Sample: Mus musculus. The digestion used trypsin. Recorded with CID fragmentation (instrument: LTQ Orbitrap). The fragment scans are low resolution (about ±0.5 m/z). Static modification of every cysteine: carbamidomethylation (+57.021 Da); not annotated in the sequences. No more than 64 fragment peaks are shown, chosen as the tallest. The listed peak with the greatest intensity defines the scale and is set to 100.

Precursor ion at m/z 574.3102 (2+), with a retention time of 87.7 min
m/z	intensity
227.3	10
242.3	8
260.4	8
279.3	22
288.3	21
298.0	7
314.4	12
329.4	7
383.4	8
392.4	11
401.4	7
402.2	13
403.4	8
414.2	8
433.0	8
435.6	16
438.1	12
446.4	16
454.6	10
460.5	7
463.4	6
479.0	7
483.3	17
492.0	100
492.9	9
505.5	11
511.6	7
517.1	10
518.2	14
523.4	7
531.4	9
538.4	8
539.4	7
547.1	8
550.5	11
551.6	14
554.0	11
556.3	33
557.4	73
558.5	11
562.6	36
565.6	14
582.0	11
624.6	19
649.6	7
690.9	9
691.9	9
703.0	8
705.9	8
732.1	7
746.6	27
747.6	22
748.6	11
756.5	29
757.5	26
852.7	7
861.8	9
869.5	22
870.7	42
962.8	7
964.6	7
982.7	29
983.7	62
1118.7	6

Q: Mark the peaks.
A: 279.3 = y2 +LF, 392.4 = y3 +L, 505.5 = y4 +L, 562.6 = y5 +G, 649.6 = y6 +S, 746.6 = y7 +P, 288.3 = b2 +TW, 402.2 = b3 +N, 756.5 = b7, 869.5 = b8 +L, 982.7 = b9 +L, 852.7 = b8-NH3, 964.6 = b9-H2O, 260.4 = a2, 565.6 = precursor-H2O++

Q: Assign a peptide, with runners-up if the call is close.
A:
1) TWNPSGLLLF [99%]

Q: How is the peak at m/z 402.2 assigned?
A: You are looking at b3 at m/z 402.2, which corresponds to the first 3 residues (TWN), charge 1+.

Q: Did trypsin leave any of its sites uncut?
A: Missed cleavages: none.

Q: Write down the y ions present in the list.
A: y2, y3, y4, y5, y6 and y7.

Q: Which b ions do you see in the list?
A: b2, b3, b7, b8 and b9.